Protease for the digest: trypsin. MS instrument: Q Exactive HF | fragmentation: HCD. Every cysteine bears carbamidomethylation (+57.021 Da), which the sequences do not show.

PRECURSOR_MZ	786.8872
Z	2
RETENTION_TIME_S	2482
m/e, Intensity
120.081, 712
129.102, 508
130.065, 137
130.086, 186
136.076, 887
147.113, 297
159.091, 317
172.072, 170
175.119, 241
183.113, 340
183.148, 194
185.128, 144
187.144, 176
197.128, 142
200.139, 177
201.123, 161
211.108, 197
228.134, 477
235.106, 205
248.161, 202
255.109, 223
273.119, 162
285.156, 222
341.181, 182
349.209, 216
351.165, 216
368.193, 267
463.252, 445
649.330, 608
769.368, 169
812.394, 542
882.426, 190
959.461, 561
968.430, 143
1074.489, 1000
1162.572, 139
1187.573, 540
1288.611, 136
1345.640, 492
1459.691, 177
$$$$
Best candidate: INGTLDFYWNTTK (prob. 99%)
Modifications: none
Calculated mass: 1571.7620 Da
Mass error: -1.4 ppm
Peak identities:
* 147.113 = y_1 +K
* 248.161 = y_2 +T
* 349.209 = y_3 +T
* 463.252 = y_4 +N
* 649.330 = y_5 +W
* 812.394 = y_6 +Y
* 959.461 = y_7 +F
* 1074.489 = y_8 +D
* 1187.573 = y_9 +L
* 1288.611 = y_10 +T
* 1345.640 = y_11 +G
* 1459.691 = y_12 +N
* 228.134 = b_2 +IN
* 285.156 = b_3 +G
* 129.102 = y_1-H2O
* 130.086 = y_1-NH3
* 211.108 = b_2-NH3
* 368.193 = b_4-H2O
* 200.139 = a_2
* 172.072 = int(NG)
* 255.109 = int(NGT-H2O)
* 273.119 = int(NGT)
* 120.081 = imm(F)
* 136.076 = imm(Y)
* 159.091 = imm(W)